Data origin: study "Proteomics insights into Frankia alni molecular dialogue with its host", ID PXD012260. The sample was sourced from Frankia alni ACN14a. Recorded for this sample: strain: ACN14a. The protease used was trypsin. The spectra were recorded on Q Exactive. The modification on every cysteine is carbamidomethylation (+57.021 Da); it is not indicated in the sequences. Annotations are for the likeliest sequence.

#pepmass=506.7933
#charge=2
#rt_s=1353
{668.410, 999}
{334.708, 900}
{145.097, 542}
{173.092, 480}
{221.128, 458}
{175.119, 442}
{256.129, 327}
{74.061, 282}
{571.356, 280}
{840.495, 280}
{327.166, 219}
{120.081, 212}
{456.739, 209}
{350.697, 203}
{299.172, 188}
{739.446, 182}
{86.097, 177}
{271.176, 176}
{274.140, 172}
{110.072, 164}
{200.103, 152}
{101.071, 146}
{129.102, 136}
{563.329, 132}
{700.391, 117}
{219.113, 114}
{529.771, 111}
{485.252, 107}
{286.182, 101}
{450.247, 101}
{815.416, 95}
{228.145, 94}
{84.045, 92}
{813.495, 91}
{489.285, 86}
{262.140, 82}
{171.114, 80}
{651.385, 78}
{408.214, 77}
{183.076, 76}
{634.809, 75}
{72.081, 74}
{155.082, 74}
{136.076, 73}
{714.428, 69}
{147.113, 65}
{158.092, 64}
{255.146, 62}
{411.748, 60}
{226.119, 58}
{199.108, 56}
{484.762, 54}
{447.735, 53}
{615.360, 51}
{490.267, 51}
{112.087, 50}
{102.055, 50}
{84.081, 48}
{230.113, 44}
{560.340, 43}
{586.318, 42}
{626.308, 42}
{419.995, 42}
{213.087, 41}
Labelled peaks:
175.119: y1 +R
571.356: y5
286.182: y5++
668.410: y6 +P
334.708: y6++
739.446: y7 +A
840.495: y8 +T
173.092: b2 +TA
274.140: b3 +T
158.092: y1-NH3
651.385: y6-NH3
411.748: y8-H2O++
155.082: b2-H2O
256.129: b3-H2O
327.166: b4-H2O
74.061: a1
145.097: a2
72.081: V immonium
112.087: R-NH3 immonium
Proposed sequence: TATAPPVVTR - 0.99
PTMs: none; Elemental formula: C44H77N13O14; Calculated mass: 1011.5713 Da; Precursor error: +0.7 ppm; Intensity explained: 54%; Bonds covered: 5 of 9; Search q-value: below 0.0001